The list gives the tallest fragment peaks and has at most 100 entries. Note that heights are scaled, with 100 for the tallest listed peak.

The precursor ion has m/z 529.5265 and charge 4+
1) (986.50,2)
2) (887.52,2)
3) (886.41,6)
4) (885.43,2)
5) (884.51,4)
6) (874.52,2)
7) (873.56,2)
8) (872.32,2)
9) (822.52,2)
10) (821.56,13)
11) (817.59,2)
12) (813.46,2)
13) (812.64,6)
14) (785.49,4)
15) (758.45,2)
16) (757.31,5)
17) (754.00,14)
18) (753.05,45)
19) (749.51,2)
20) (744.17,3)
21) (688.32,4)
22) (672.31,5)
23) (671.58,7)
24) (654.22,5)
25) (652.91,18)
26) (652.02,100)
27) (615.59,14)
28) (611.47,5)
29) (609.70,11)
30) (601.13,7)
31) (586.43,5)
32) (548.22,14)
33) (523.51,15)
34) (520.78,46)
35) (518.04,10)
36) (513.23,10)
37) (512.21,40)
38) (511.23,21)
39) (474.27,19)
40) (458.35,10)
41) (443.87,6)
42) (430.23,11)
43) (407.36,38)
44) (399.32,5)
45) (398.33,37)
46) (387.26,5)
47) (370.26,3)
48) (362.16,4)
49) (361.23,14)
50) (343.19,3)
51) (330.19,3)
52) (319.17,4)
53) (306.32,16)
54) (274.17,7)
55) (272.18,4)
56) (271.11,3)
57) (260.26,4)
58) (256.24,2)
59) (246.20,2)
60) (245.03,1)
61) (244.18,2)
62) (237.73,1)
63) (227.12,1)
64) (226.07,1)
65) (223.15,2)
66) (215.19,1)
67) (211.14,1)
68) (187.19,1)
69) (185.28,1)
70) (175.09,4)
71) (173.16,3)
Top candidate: (fo)-GSVAARPIRGPPDSDHIWR, tentative or GS(fo)VAARPIRGPPDSDHIWR, doubtful
The doubt is over which residue is modified.
Measured neutral mass: 2114.077 Da
Peak assignments under the best match:
m/z 652.02: b13(2+)
m/z 753.05: b15(2+)
m/z 407.36: y6(2+)
m/z 474.27: y3
m/z 306.32: y4(2+)
m/z 361.23: y2
m/z 615.59: y16(3+)
m/z 548.22: b16(3+)
m/z 821.56: b16(2+)
m/z 611.47: y4
m/z 362.16: y2 isotope
m/z 175.09: y1
m/z 272.18: b3
m/z 173.16: b2

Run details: Source species: Arabidopsis thaliana. The digestion used trypsin. Source instrument: LTQ Orbitrap Velos. Fragment tolerance: 0.5 m/z.